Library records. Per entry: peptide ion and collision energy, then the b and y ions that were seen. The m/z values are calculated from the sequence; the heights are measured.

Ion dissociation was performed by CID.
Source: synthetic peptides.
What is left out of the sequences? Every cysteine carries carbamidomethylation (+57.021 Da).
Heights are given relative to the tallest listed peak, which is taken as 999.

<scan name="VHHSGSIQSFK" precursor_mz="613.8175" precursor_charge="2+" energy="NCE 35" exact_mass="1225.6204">
<mass>237.135 259.627 294.181 303.143 355.198 374.194 381.213 423.714 427.224 461.226 467.230 495.754 509.272 518.247 540.765 564.283 605.279 622.356 709.388 718.363 766.409 846.422 853.441 933.454 990.500 1080.522 1127.559</mass>
<abundance>375 1 8 9 9 114 34 1 1 45 8 456 21 22 29 204 334 7 19 15 117 40 316 10 999 23 1</abundance>
<ion>"b2" "b5++" "y2" "b6++" "y6++" "b3" "y3" "b8++" "y8++" "b4" "b9++" "y9++" "y4" "b5" "b10++" "y10++" "b6" "y5" "y6" "b7" "y7" "b8" "y8" "b9" "y9" "b10" "y10"</ion>
</scan>

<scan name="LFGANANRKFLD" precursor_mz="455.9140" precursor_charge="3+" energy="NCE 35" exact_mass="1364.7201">
<mass>134.045 247.129 261.160 318.181 339.700 389.218 394.197 396.722 422.725 432.240 486.772 489.262 503.261 522.292 524.780 553.291 560.307 574.298 616.849 626.825 678.393 792.436 844.442 863.473</mass>
<abundance>1 1 74 3 1 1 1 1 1 1 13 6 1 1 10 999 3 1 2 117 1 1 1 1</abundance>
<ion>"y1" "y2" "b2" "b3" "y5++" "b4" "y3" "y6++" "b8++" "y7++" "b9++" "y8++" "b5" "y4" "y9++" "y10++" "b10++" "b6" "b11++" "y11++" "y5" "y6" "b8" "y7"</ion>
</scan>

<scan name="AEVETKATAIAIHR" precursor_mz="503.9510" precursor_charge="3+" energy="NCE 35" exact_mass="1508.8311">
<mass>156.593 175.119 201.087 213.135 248.653 300.155 305.195 312.178 340.714 365.193 391.238 415.716 425.262 429.198 451.235 490.804 496.299 507.777 530.246 541.327 543.295 605.849 609.383 655.383 658.341 668.367 680.420 729.378 781.468 830.425 852.505 901.463 980.600 1014.547 1081.648 1085.584 1198.668</mass>
<abundance>7 36 152 22 40 32 62 84 20 6 17 14 245 34 33 26 385 11 22 159 41 266 98 999 18 49 32 17 14 27 15 129 2 30 1 20 7</abundance>
<ion>"y2++" "y1" "b2" "y3++" "y4++" "b3" "y5++" "y2" "y6++" "b7++" "y7++" "b8++" "y3" "b4" "b9++" "y9++" "y4" "b10++" "b5" "y10++" "b11++" "y11++" "y5" "y12++" "b6" "b13++" "y6" "b7" "y7" "b8" "y8" "b9" "y9" "b10" "y10" "b11" "b12"</ion>
</scan>

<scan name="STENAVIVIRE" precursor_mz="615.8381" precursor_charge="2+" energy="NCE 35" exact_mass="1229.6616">
<mass>189.087 304.162 315.203 318.130 400.255 417.246 432.173 457.277 503.210 516.314 521.798 542.311 572.322 602.278 629.398 715.362 728.466 799.504 814.430 913.547 927.515 1042.589 1083.616</mass>
<abundance>10 579 8 12 6 487 42 11 251 782 197 999 11 209 972 295 579 117 264 123 391 51 107</abundance>
<ion>"b2" "y2" "y5++" "b3" "y7++" "y3" "b4" "y8++" "b5" "y4" "y9++" "b10++" "y10++" "b6" "y5" "b7" "y6" "y7" "b8" "y8" "b9" "y9" "b10"</ion>
</scan>

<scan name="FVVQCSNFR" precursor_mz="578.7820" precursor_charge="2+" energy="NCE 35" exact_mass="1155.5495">
<mass>175.119 247.144 262.135 322.187 342.150 346.213 406.179 436.230 455.714 474.271 505.248 523.262 634.302 683.293 721.334 811.352 835.377 910.420 982.445 1009.488</mass>
<abundance>26 434 1 107 3 172 80 93 841 112 35 226 70 640 33 767 42 999 44 13</abundance>
<ion>"y1" "b2" "y4++" "y2" "y5++" "b3" "y6++" "y3" "y7++" "b4" "y8++" "y4" "b5" "y5" "b6" "y6" "b7" "y7" "b8" "y8"</ion>
</scan>